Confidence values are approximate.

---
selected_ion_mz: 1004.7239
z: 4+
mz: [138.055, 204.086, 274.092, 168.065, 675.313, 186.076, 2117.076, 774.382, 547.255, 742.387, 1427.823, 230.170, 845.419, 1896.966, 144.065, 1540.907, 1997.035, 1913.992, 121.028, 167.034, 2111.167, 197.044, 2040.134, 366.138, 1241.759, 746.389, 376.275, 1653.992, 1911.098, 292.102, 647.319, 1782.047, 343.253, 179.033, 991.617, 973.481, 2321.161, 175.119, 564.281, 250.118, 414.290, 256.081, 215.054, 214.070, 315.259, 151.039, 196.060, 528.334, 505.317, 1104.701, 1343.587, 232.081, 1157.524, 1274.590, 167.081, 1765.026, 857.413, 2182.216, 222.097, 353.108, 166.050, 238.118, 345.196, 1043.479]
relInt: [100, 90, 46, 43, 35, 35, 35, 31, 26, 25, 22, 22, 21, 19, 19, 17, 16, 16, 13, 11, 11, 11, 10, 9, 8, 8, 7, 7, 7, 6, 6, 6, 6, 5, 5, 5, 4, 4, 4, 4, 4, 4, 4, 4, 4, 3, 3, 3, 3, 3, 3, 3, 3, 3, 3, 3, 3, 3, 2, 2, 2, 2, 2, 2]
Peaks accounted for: y(1) at 376.275, y(2) at 505.317, y(4) at 991.617, y(5) at 1104.701, y(6) at 1241.759, y(8) at 1427.823, y(9) at 1540.907, y(10) at 1653.992, y(11) at 1782.047, y(12) at 1911.098, y(13) at 2040.134, y(14) at 2111.167, y(15) at 2182.216, b(1) at 345.196, b(3) at 547.255, b(4) at 675.313, b(5) at 774.382, b(6) at 845.419, b(7) at 973.481, y(11)-NH3 at 1765.026, b(9)-H3PO4 at 1157.524, b(11)-H3PO4 at 1343.587, a(4) at 647.319, a(5) at 746.389, cleaved tag at 230.170
Candidate peptides:
1. (+229.16)-DSDQVAQS(+79.97)DGEES(+79.97)PAAEEQLLGEHIK(+229.16)EEK(+229.16), near certain, 99%
Elemental formula: C154[13C]12H268N39[15N]3O68P2
Calculated mass: 4014.8593 Da
Error: +1.8 ppm
Explained intensity: 32%
Backbone bonds with an ion: 19 of 28
Protein: Protein transport protein Sec31A (SEC31A, O94979)
Protein positions: 520-548
Species: Homo sapiens
Neutral mass: 4014.866 Da
Residues the ladder does not order: S2-D3, S8-P14, G22-E23, K26-E27

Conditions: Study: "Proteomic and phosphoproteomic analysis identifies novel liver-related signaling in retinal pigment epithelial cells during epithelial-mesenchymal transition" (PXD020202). Source species: Homo sapiens. Conditions of this sample: strain: hiPSC-derived retinal pigment epithelium (from IMR-90 fibroblast iPSCs); material: cells. Peptides were produced with trypsin as the protease. Instrument | Q Exactive. These are deconvoluted peaks, so an ion of higher charge, the precursor included, can appear at its 1+ m/z.